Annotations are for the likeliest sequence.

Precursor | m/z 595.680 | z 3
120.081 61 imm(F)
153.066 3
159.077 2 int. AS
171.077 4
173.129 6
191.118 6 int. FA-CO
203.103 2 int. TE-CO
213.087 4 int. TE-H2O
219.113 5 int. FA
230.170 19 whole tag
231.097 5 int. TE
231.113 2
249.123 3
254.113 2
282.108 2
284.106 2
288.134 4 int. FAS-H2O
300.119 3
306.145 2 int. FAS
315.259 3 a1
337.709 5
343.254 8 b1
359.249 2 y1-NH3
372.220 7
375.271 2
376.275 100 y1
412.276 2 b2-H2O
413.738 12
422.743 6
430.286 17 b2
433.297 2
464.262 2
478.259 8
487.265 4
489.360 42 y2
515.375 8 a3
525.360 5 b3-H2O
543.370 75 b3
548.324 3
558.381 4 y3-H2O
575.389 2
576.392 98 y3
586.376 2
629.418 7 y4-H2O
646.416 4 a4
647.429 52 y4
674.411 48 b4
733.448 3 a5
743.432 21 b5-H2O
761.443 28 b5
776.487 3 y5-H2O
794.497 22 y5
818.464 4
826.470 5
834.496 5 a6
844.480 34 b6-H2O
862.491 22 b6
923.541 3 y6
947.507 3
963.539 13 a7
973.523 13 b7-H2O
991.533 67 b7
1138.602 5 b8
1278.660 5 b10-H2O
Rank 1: [TMT6plex]-LSLMSTEFASIK[TMT6plex] (almost certain)
Monoisotopic mass: 1784.0160 Da | Matched intensity: 90% | Cleavages seen: 11 of 11 | Source protein: LD34147p (Dmel\CG5080, Q7K3E2) | Taxon: Drosophila melanogaster | Neutral mass: 1784.018 Da

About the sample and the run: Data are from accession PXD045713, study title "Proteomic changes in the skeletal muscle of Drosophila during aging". The sample originates from Drosophila melanogaster. Experimental condition: run type: fraction series; strain: w1118; material: thorax (skeletal muscle), male; mixed conditions: age 1 week and 8 weeks; fraction: 13. The sample was digested using trypsin. The instrument in this experiment was Orbitrap Fusion; ions were fragmented by HCD.